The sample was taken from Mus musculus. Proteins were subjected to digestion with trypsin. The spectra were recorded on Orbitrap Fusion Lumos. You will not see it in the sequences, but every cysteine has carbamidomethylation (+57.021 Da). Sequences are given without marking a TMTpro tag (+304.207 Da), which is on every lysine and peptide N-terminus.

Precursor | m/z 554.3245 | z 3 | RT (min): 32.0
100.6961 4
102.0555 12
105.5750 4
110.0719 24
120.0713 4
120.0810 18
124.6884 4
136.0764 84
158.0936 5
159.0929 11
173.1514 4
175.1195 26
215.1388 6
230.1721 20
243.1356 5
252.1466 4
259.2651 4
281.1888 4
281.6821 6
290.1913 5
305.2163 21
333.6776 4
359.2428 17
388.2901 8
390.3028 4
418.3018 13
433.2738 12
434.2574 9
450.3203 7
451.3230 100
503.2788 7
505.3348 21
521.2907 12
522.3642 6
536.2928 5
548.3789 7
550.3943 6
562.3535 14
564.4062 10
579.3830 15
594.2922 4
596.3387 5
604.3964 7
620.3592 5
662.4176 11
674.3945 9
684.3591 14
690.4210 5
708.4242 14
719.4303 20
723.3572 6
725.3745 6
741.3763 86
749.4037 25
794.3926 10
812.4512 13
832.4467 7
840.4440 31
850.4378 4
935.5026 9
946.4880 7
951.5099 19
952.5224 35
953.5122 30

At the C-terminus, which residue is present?
K = lysine.

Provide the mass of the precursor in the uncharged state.
1659.952 Da, obtained as 3 × (m/z − 1.00728).

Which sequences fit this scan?
ESYGVIEQK
P(correct): 90%

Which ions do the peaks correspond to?
imm E (102.0555) | imm Y (136.0764) | internal IE-CO (215.1388) | internal IE (243.1356) | y2-NH3++ (281.6821) | y2++ (290.1913) | tag ion (305.2163) | b1 (434.2574) | y1 (451.3230) | b2-H2O (503.2788) | b2 (521.2907) | y2-NH3 (562.3535) | y2 (579.3830) | b3 (684.3591) | y3-H2O (690.4210) | y3 (708.4242) | b4-H2O (723.3572) | b4 (741.3763) | a5 (812.4512) | b5 (840.4440) | b6-H2O (935.5026) | b6 (953.5122)

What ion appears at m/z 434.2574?
Peak at m/z 434.2574, assigned b1: the first residue (E), charge 1+.